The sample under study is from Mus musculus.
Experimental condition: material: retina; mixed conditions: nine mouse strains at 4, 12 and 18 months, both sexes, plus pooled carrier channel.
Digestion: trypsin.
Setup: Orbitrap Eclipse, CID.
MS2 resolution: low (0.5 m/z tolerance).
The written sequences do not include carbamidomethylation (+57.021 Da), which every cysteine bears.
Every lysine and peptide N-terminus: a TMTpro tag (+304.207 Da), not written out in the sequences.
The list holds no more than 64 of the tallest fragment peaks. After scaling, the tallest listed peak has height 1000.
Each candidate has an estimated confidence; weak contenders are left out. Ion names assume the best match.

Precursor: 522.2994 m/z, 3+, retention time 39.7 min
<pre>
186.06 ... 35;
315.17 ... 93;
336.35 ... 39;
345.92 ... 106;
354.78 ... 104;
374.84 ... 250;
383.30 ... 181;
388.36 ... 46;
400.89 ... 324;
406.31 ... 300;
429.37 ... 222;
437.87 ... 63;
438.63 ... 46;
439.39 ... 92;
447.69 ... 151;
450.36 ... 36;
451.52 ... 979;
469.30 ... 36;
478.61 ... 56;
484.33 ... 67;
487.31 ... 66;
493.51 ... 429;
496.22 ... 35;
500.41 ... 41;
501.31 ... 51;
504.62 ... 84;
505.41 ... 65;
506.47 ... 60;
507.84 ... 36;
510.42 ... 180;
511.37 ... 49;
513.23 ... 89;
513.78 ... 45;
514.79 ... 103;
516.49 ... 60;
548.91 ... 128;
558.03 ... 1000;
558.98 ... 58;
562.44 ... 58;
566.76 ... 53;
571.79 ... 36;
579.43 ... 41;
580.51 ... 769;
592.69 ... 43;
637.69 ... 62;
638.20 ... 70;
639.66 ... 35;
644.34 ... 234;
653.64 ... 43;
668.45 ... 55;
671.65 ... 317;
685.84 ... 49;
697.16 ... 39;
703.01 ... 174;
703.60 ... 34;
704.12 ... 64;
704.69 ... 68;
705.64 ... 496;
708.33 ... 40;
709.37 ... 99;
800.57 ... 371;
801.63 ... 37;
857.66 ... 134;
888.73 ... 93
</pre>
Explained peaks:
* 451.52 = y1 +K
* 580.51 = y2 +E
* 354.78 = y3²⁺ +Q
* 383.30 = y4²⁺ +G
* 406.31 = b1 +T
* 671.65 = b4 +PPA
* 800.57 = b5 +E
* 400.89 = b5²⁺
* 857.66 = b6 +G
* 429.37 = b6²⁺
* 493.51 = b7²⁺ +Q
* 558.03 = b8²⁺ +E
* 548.91 = b8-H2O²⁺
* 801.63 = b5+i
Best candidate: TPPAEGQEK (confidence 0.99)
Elemental formula: C56[13C]14H115N13[15N]4O22
Calculated monoisotopic mass: 1563.8754 Da
Mass error: +0.6 ppm
Intensity explained: 57%
Bonds covered: 6 of 8
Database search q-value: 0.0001
Taxon: Mus musculus
Residues the ladder does not order: P2-A4